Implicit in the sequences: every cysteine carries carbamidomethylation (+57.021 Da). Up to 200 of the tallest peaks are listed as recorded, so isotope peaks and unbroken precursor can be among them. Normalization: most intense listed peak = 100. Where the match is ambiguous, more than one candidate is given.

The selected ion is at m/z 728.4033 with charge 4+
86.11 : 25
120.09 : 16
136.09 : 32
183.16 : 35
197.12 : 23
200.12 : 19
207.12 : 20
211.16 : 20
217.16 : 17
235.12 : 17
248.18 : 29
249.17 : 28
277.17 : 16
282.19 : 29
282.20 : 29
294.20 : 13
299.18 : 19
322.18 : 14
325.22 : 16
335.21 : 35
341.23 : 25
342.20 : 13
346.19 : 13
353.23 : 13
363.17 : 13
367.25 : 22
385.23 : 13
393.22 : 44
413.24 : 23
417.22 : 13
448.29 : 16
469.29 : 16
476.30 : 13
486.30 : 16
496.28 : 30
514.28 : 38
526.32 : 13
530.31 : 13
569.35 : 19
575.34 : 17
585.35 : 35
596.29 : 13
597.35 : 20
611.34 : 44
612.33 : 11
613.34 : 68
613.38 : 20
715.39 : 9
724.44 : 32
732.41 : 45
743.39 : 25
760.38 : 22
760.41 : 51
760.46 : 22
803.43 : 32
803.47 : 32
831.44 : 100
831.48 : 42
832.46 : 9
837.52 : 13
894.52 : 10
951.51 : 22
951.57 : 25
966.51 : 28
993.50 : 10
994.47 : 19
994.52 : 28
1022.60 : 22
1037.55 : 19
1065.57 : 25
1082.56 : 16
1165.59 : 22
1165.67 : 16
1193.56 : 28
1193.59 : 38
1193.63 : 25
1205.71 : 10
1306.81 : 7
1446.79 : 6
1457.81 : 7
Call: RGQATVFAYAQPIAMLAVAGGIIYLSTK (very high)
Modified residues: none
Mass error: +0.1 ppm
Explained intensity: 47%
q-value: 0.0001
Measured neutral mass: 2909.584 Da
Assignments:
448.29  y4
611.34  y5
724.44  y6
837.52  y7
894.52  y8
951.57  y9
476.30  y9^2
1022.60  y10
342.20  b3
413.24  b4
207.12  b4^2
514.28  b5
613.34  b6
760.41  b7
831.44  b8
994.52  b9
1065.57  b10
1193.59  b11
803.43  b15^2
1037.55  b21^2
496.28  b5-18
596.29  b6-17
743.39  b7-17
1457.81  b14-17
385.23  a4
585.35  a6
803.47  a8
282.19  internal PIA
341.23  internal GGII
363.17  internal YAQ
597.35  internal PIAMLA

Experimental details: Recorded for this sample: organism: Helicobacter pylori. The peptides come from proteins digested with trypsin.